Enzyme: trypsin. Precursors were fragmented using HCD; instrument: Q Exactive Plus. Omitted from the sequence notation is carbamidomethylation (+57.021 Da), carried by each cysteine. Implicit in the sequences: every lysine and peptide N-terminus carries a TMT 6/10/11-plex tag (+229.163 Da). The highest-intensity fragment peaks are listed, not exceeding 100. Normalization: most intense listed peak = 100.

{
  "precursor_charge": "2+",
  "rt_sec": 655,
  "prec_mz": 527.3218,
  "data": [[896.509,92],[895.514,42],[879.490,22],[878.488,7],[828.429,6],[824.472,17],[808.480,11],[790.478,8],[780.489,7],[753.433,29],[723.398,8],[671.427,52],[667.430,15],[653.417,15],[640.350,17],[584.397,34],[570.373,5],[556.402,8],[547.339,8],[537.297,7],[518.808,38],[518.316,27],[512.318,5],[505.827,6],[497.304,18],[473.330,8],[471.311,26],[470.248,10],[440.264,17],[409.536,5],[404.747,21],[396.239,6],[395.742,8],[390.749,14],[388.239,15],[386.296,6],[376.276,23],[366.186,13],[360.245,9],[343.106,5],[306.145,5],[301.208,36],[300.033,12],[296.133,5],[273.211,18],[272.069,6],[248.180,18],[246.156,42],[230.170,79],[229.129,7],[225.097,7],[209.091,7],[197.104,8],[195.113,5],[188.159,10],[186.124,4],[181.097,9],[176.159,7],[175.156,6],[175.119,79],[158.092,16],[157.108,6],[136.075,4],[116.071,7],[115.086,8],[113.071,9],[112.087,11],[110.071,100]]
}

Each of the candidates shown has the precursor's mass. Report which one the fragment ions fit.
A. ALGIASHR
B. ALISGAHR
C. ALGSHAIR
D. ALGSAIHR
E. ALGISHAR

Answer: E, ALGISHAR. Matches (b and y ions) = 8 for A, 6 for B, 6 for C, 6 for D and 12 for E.

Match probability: 0.99
Peaks accounted for: y1 at 175.119, y2 at 246.156, y4 at 470.248, y6 at 640.350, y7 at 753.433, b1 at 301.208, b3 at 471.311, b4 at 584.397, b5 at 671.427, b6 at 808.480, b6 2+ at 404.747, b7 2+ at 440.264, y1-H2O at 157.108, y1-NH3 at 158.092, y2-NH3 at 229.129, y3-NH3 at 366.186, b5-H2O at 653.417, b6-H2O at 790.478, b6-H2O 2+ at 395.742, a1 at 273.211, a2 at 386.296, a4 at 556.402, a6 at 780.489, p-H2O 2+ at 518.316, p-NH3 2+ at 518.808, internal SH-CO at 197.104, internal SH at 225.097, internal SHA at 296.133, imm. H at 110.071, imm. R-NH3 at 112.087, whole tag at 230.170